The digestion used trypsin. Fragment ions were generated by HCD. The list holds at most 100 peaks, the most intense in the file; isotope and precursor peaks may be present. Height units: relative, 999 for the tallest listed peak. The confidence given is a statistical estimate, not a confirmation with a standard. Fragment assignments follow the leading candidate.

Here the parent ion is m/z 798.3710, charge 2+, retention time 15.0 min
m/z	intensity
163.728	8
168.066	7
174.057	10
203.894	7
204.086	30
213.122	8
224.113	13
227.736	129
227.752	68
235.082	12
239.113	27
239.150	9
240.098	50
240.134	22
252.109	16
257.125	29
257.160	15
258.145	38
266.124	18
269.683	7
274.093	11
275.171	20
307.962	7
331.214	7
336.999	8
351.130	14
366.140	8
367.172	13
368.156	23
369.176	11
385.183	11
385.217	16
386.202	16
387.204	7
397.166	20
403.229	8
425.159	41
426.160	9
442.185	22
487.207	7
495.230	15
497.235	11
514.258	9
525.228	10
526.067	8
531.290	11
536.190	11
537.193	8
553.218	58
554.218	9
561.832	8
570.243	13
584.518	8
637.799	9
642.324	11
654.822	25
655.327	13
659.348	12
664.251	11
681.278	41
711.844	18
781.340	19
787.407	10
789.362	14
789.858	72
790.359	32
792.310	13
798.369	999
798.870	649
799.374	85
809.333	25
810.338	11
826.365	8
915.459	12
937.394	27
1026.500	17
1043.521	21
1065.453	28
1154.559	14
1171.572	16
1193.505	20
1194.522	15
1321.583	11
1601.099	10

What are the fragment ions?
b1 = 174.057; internal NH-CO = 224.113; internal NH = 252.109; internal QQ = 257.125; y2-H2O = 257.160; y2-NH3 = 258.145; internal HQ = 266.124; y2 = 275.171; internal QQQ = 385.183; y3-H2O = 385.217; y3-NH3 = 386.202; y3-NH3 isotope = 387.204; a3 = 397.166; y3 = 403.229; b3 = 425.159; b3 isotope = 426.160; y4-NH3 = 514.258; y4 = 531.290; b4-NH3 = 536.190; b4 = 553.218; b4 isotope = 554.218; y5-NH3 = 642.324; y10^2+ = 654.822; y10^2+ isotope = 655.327; y5 = 659.348; b5-NH3 = 664.251; b5 = 681.278; y11^2+ = 711.844; a6 = 781.340; y6 = 787.407; p-H2O^2+ = 789.362; p-NH3^2+ = 789.858; p-NH3^2+ isotope = 790.359; b6-NH3 = 792.310; p^2+ = 798.369; p^2+ isotope = 798.870; p^2+ 2nd isotope = 799.374; b6 = 809.333; b6 isotope = 810.338; y7 = 915.459; b7 = 937.394; y8-NH3 = 1026.500; y8 = 1043.521; b8 = 1065.453; y9-NH3 = 1154.559; y9 = 1171.572; b9 = 1193.505; b10 = 1321.583

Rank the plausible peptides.
(+42.01)-MNHQQQQQQQQK (almost certain, 99%)

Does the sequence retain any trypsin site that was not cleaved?
There are none.

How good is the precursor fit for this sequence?
Calculation gives m/z 798.3708, hence an error of +0.3 ppm.